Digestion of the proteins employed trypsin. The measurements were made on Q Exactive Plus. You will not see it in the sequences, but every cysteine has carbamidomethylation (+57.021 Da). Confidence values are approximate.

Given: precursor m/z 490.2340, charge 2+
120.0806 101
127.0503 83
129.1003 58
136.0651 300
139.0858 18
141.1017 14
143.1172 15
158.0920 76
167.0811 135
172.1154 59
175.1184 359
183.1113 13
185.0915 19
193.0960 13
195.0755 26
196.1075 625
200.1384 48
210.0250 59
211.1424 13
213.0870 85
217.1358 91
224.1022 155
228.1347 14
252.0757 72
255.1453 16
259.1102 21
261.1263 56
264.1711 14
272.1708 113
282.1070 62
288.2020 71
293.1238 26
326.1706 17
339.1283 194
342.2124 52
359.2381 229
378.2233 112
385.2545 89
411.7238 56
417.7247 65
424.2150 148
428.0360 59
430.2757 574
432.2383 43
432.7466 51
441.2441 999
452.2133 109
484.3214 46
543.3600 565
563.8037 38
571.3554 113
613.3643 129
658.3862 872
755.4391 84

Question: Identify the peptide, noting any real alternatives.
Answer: GS(ph)PDLAALR
Chance of being right: 0.99
Alternative assignments: -

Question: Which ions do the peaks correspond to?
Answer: {"y1+": 175.1184, "y2+": 288.2020, "y3+": 359.2381, "y4+": 430.2757, "y5+": 543.3600, "y6+": 658.3862, "y7+": 755.4391, "y7++": 378.2233, "y1-NH3+": 158.0920, "y3-NH3+": 342.2124, "b2-H3PO4+": 127.0503, "b3-H3PO4+": 224.1022, "b4-H3PO4+": 339.1283, "b5-H3PO4+": 452.2133, "precursor-H3PO4++": 441.2441, "internal PD-CO": 185.0915, "internal PD": 213.0870, "internal PDL": 326.1706}

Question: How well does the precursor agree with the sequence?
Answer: With a calculated m/z of 490.2341, the error comes to -0.1 ppm.

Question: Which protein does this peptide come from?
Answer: Probable ribonuclease ZC3H12D (ZC3H12D, A2A288), residues 335 to 343.

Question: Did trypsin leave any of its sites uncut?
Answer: No site was missed.

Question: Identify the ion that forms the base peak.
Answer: m/z 441.2441 represents precursor-H3PO4++, namely the whole peptide after loss of phosphoric acid.